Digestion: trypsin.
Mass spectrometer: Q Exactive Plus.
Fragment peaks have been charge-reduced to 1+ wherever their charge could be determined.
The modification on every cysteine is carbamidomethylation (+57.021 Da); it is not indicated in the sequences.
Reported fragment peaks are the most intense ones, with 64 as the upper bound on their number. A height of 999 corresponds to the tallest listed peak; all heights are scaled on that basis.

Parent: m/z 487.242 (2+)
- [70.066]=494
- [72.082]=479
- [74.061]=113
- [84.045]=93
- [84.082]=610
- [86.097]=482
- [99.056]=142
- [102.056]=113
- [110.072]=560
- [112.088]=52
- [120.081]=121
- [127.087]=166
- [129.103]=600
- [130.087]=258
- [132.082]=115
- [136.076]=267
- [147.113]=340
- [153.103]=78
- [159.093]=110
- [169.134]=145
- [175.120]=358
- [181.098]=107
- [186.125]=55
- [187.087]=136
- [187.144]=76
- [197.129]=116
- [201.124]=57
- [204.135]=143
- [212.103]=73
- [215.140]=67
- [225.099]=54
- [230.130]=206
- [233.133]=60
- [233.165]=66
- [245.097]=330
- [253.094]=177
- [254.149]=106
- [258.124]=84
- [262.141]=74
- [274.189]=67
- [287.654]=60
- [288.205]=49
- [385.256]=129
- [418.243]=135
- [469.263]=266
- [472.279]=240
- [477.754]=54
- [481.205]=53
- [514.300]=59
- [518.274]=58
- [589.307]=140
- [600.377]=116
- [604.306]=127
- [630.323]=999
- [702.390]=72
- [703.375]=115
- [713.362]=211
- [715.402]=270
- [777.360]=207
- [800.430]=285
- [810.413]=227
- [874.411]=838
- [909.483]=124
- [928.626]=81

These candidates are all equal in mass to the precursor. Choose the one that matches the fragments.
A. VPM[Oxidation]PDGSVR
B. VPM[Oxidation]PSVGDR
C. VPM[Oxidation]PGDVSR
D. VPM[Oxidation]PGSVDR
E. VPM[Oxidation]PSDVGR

Option: A; peptide: VPM[Oxidation]PDGSVR.

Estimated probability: 0.99
Ion assignments: y6 = 630.32 | y8 = 874.41 | imm(P) = 70.07 | imm(V) = 72.08 | y1 = 175.12 | y8-CH4SO = 810.41 | y7-CH4SO = 713.36 | y7 = 777.36 | a2 = 169.13 | y4 = 418.24 | b2 = 197.13 | y2 = 274.19 | imm(R-NH3) = 112.09